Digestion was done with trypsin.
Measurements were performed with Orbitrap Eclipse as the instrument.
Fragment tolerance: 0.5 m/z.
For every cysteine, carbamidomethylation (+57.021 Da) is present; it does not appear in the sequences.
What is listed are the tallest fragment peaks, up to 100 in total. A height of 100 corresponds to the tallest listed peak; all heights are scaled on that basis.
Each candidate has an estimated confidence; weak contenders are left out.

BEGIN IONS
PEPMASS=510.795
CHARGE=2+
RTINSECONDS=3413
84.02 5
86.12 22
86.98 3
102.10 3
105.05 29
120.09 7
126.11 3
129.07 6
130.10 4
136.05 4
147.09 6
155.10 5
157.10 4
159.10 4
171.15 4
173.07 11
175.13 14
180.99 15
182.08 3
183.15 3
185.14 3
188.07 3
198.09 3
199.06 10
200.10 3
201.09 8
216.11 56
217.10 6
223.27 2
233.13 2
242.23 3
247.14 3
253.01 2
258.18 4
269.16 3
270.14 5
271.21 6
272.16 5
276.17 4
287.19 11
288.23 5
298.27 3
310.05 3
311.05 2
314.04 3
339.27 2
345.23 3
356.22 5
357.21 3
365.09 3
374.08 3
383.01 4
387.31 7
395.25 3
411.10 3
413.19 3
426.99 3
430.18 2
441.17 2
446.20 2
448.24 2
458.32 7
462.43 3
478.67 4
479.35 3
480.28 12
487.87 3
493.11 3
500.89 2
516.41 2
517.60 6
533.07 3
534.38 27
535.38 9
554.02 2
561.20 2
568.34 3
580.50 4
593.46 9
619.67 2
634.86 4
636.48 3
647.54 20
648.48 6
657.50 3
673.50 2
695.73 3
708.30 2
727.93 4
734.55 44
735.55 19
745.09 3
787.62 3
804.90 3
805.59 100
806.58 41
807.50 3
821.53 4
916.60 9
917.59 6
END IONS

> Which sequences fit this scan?
* SQASIFVLR - 99%

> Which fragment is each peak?
y7 at 805.59, b2 at 216.11, y6 at 734.55, y7 iso1 at 806.58, y4 at 534.38, L/I immonium at 86.12, y5 at 647.54, y6 iso1 at 735.55, y1 at 175.13, b3 at 287.19, b2-NH3 at 199.06, y4 iso1 at 535.38, y8-NH3 at 916.60, y3 at 387.31, F immonium at 120.09, y2-NH3 at 271.21, y8-NH3 iso1 at 917.59, y5 iso1 at 648.48, y2 at 288.23, b4-H2O at 356.22, b2-H2O at 198.09, b3-H2O at 269.16

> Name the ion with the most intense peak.
The ion observed at m/z 805.59 is y7. It represents the last 7 residues (ASIFVLR), charge 1+.

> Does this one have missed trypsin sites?
None were missed.